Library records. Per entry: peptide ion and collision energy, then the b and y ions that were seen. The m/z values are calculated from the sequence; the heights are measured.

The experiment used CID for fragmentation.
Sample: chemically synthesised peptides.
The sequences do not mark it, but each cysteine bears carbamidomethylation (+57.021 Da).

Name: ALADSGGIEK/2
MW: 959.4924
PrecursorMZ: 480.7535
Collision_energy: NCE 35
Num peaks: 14
185.128 26 b2
256.166 6 b3
276.155 2 y2
371.193 5 b4
389.239 4 y3
445.235 6 y9++
446.261 2 y4
458.225 4 b5
503.282 7 y5
590.314 9 y6
685.352 2 b8
705.341 20 y7
776.378 100 y8
814.394 3 b9

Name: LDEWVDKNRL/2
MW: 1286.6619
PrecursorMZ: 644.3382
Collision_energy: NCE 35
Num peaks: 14
229.118 5 b2
288.203 2 y2
358.161 6 b3
372.722 2 y6++
402.246 8 y3
465.761 18 y7++
530.341 100 y4
544.240 8 b4
578.791 20 b9++
587.796 40 y9++
744.436 24 y6
758.336 5 b6
930.516 7 y7
1059.558 2 y8

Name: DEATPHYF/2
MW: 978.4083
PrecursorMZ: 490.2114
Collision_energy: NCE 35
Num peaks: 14
166.086 6 y1
245.077 75 b2
316.114 30 b3
329.150 3 y2
368.177 1 y6++
407.672 8 b7++
417.162 51 b4
432.698 2 y7++
466.208 8 y3
563.261 83 y4
651.273 3 b6
664.309 55 y5
735.346 100 y6
814.337 9 b7

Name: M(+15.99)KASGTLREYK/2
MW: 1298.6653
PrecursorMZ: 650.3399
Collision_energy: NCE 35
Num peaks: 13
276.138 30 b2
310.176 60 y2
347.175 20 b3
512.775 20 y9++
577.287 100 b10++
595.320 40 y4
708.404 10 y5
861.461 10 b8
866.473 50 y7
953.505 100 y8
990.504 90 b9
1024.542 100 y9
1153.567 20 b10

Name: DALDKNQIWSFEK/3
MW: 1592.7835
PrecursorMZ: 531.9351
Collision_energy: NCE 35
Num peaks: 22
187.071 8 b2
255.632 2 y4++
300.155 5 b3
348.671 6 y5++
393.193 8 b7++
405.213 3 y6++
415.182 2 b4
423.224 3 y3
449.735 19 b8++
510.256 10 y4
542.775 2 b9++
543.277 2 b5
586.291 2 b10++
590.311 4 y9++
647.825 28 y10++
657.320 1 b6
696.335 71 y5
704.367 100 y11++
724.346 2 b12++
785.379 17 b7
809.419 5 y6
898.463 4 b8

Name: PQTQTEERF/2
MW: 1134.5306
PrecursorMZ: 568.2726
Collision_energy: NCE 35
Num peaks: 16
226.119 34 b2
322.187 10 y2
327.166 9 b3
341.164 1 y5++
451.230 29 y3
455.225 16 b4
485.733 37 b8++
519.746 15 y8++
556.273 7 b5
580.273 11 y4
681.320 25 y5
685.315 8 b6
809.379 18 y6
814.358 4 b7
910.427 100 y7
1038.485 7 y8

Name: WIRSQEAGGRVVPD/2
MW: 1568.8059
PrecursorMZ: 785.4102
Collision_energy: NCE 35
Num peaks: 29
231.098 6 y2
300.171 4 b2
330.166 4 y3
429.234 3 y4
436.225 3 b7++
456.272 13 b3
464.735 3 b8++
493.246 3 b9++
514.262 3 y10++
543.304 6 b4
557.778 12 y11++
571.297 76 b10++
585.336 5 y5
620.831 31 b11++
635.829 10 y12++
642.357 6 y6
670.365 100 b12++
671.362 35 b5
692.371 4 y13++
699.378 26 y7
718.891 19 b13++
770.416 50 y8
800.405 35 b6
871.442 6 b7
899.458 6 y9
928.464 3 b8
985.485 4 b9
1027.517 4 y10
1114.549 32 y11

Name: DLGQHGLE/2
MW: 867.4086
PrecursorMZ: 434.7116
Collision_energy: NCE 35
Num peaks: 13
148.060 15 y1
229.118 30 b2
286.140 3 b3
320.656 10 y6++
361.185 6 b7++
377.198 5 y7++
414.198 2 b4
455.225 3 y4
551.257 2 b5
583.283 3 y5
608.279 1 b6
640.305 100 y6
721.363 39 b7

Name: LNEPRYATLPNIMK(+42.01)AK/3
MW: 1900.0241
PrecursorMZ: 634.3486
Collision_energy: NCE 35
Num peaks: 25
228.134 3 b2
357.177 4 b3
388.255 5 y3
422.241 100 y7++
422.719 21 b7++
473.243 7 b8++
478.784 11 y8++
519.296 21 y4
529.785 40 b9++
578.311 5 b10++
610.331 2 b5
691.875 14 b12++
746.423 10 y6
757.395 5 b13++
773.394 21 b6
837.456 21 y14++
842.448 5 b14++
843.476 90 y7
844.431 23 b7
877.967 3 b15++
894.477 5 y15++
945.479 13 b8
956.560 2 y8
1057.607 2 y9
1058.563 51 b9